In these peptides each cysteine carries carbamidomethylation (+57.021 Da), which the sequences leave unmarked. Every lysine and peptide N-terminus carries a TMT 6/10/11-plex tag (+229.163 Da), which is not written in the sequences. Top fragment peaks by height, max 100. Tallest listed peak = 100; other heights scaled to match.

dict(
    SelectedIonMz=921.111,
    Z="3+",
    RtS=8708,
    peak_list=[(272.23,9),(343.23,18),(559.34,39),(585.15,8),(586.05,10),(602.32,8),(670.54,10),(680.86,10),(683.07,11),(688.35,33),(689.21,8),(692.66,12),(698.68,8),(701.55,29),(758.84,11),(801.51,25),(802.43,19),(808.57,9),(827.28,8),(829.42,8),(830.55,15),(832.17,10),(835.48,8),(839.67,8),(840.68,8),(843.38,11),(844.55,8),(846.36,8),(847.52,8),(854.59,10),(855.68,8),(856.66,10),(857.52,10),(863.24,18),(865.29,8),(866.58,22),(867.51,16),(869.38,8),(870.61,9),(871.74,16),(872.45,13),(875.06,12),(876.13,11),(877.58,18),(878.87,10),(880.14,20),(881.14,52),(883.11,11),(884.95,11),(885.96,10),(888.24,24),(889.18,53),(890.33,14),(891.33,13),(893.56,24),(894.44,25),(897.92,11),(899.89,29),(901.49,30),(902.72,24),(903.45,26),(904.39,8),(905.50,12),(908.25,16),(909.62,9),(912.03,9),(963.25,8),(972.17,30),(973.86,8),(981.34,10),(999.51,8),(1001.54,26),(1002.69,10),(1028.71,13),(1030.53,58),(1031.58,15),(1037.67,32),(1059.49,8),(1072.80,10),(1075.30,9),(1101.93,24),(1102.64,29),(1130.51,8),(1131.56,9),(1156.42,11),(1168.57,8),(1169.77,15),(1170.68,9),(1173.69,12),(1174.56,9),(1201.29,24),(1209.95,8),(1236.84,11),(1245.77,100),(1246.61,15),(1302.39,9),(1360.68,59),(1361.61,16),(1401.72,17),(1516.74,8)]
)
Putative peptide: LGSEADVESQDPDSTSLLESEAPR
P(correct): 99%
Modified residues: only the fixed ones | Theoretical neutral mass: 2760.3140 Da | Intensity explained: 42% | Bonds covered: 10 of 23 | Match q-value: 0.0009 | Measured neutral mass: 2760.311 Da | Order taken from the database: L1-V7, S9-Q10, P12-S14, S16-L17, S20-A22, P23-R24
Identified fragments: y(2) 272.23; y(3) or b(1) 343.23; y(5) 559.34; y(6) 688.35; y(6)+i 689.21; y(13)²⁺ 701.55; y(14)²⁺ 758.84; y(7) 801.51; b(14)²⁺ 830.55; y(16)²⁺ 866.58; b(15)²⁺ 881.14; b(7) 901.49; y(9) 1001.54; y(9)+i 1002.69; b(8) 1030.53; b(8)+i 1031.58; b(18)²⁺ 1037.67; y(10) 1102.64; b(21)-H2O²⁺ or y(23)-H2O²⁺ 1201.29; y(23)²⁺ or b(21)²⁺ 1209.95; b(22)²⁺ 1245.77; b(11) 1360.68; b(11)+i 1361.61; y(13) 1401.72; y(14) 1516.74

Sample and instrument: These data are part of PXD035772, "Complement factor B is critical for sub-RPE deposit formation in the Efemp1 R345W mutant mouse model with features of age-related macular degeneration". The sample was prepared from Mus musculus. The enzyme used for digestion was trypsin. Fragmentation was carried out by CID, with Orbitrap Fusion Lumos as the instrument. MS2 resolution: low (0.5 m/z tolerance).